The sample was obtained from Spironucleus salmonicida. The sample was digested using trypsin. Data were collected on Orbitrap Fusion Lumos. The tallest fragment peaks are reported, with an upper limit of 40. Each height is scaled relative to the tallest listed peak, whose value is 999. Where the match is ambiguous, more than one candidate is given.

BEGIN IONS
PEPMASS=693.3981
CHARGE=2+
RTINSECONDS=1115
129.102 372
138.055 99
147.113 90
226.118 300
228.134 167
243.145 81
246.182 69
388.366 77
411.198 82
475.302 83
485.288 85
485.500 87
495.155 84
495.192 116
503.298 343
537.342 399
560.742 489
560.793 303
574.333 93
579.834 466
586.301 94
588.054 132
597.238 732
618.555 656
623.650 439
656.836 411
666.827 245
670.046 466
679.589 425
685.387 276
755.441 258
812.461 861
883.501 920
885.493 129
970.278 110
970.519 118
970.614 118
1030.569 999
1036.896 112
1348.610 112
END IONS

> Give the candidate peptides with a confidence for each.
INKFAGGPQQVVK
Reliability: 0.99

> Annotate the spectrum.
  147.113 y1
  246.182 y2
  755.441 y7
  812.461 y8
  883.501 y9
  1030.569 y10
  579.834 y11²⁺
  228.134 b2
  503.298 b4
  574.333 b5
  129.102 y1-H2O
  485.288 b4-H2O
  475.302 a4
  411.198 int GPQQ

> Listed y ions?
y1, y2, y7, y8, y9, y10 and y11.

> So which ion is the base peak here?
m/z 1030.569, ion y10, the last 10 residues (FAGGPQQVVK), charge 1+.

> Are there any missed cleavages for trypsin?
1, located after K3.

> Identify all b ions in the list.
b2, b4 and b5.